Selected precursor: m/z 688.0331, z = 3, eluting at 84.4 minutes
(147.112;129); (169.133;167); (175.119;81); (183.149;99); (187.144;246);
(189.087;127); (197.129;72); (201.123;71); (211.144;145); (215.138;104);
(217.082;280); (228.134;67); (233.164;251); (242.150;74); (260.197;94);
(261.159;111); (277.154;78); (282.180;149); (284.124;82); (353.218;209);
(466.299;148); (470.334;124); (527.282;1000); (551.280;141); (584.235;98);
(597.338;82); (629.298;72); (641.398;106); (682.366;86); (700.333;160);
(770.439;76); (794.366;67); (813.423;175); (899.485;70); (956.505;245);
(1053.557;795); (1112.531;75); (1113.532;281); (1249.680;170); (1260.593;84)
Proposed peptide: SEMPLAALPVPGEEGNPLLK
Confidence: near certain
Chemical formula: C92H152N22O29S
Calculated monoisotopic mass: 2061.0816 Da
Error: -2.0 ppm
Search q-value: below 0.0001
Protein: Neutral amino acid transporter B(0) (SLC1A5, Q95JC7)
Location: 502-521
Observed mass: 2061.077 Da
Identified fragments:
- 147.112: y1
- 169.133: internal-PV-CO
- 183.149: internal-PL-CO
- 187.144: y3 2+
- 189.087: a2
- 197.129: internal-PV
- 211.144: internal-PL
- 217.082: b2
- 260.197: y2
- 282.180: internal-PLA
- 284.124: internal-PGE
- 353.218: internal-PLAA
- 466.299: internal-PLAAL
- 470.334: y4
- 527.282: y10 2+
- 584.235: internal-PGEEGN
- 629.298: b6
- 641.398: y6
- 700.333: b7
- 770.439: y7
- 813.423: b8
- 899.485: y8
- 956.505: y9
- 1053.557: y10
- 1249.680: y12

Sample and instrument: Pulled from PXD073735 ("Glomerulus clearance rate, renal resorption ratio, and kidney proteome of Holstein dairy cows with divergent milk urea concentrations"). Source species: Bos taurus. Conditions of this sample: strain: German Holstein; material: kidney cortex and medulla; medium: total mixed ration, 15% crude protein. Protein digestion was performed with trypsin. The instrument in this experiment was Q Exactive HF.